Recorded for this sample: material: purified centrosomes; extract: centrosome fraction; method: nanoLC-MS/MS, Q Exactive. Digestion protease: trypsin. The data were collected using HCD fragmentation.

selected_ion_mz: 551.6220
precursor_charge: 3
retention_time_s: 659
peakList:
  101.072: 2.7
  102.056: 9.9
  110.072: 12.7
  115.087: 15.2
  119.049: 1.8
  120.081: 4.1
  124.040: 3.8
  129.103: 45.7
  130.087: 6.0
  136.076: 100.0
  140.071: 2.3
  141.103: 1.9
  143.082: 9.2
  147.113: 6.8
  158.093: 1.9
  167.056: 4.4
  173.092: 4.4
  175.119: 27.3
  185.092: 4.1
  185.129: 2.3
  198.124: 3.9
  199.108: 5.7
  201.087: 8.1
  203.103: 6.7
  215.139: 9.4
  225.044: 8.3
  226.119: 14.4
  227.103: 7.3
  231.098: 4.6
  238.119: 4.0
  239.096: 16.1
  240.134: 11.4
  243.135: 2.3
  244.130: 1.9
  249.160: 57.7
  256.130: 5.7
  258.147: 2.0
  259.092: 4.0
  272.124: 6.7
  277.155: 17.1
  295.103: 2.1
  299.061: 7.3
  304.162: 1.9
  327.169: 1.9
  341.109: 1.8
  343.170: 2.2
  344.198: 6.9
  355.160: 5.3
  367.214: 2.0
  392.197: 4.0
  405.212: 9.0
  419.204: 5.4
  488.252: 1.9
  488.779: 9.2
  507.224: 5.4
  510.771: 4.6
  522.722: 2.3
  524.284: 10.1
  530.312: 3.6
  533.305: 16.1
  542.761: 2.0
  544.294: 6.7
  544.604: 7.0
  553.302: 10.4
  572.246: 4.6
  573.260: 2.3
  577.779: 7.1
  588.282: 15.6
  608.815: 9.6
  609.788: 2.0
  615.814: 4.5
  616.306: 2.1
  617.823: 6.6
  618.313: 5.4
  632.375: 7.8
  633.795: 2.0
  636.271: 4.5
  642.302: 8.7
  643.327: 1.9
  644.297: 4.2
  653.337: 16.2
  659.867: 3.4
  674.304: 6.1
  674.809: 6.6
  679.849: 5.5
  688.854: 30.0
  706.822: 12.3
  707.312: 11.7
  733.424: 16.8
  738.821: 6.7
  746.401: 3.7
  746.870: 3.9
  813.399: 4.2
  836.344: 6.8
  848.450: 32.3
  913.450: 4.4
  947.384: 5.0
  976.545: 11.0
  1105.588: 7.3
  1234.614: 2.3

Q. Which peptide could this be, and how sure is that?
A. YLAAEEKDTVKTER
How sure: very strong

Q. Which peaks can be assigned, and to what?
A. 175.119 y1 +R | 304.162 y2 +E | 405.212 y3 +T | 533.305 y4 +K | 632.375 y5 +V | 733.424 y6 +T | 367.214 y6++ | 848.450 y7 +D | 976.545 y8 +K | 488.779 y8++ | 1105.588 y9 +E | 553.302 y9++ | 617.823 y10++ +E | 653.337 y11++ +A | 688.854 y12++ +A | 277.155 b2 +YL | 158.093 y1-NH3 | 544.294 y9-H2O++ | 608.815 y10-H2O++ | 679.849 y12-H2O++ | 249.160 a2 | 115.087 internal AA-CO | 143.082 internal AA | 173.092 internal AE-CO | 185.129 internal LA | 201.087 internal AE | 203.103 internal TE-CO | 231.098 internal TE | 240.134 internal EK-H2O | 244.130 internal KD | 258.147 internal EK | 259.092 internal EE | 272.124 internal AAE | 102.056 immonium E | 136.076 immonium Y

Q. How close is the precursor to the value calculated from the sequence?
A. The computed m/z is 551.6212; the error is therefore +1.5 ppm.

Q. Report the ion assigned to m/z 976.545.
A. m/z 976.545 = y8; the last 8 residues (KDTVKTER), charge 1+.

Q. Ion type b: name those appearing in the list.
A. b2.

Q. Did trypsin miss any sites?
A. Uncut after K7 and K11; total 2.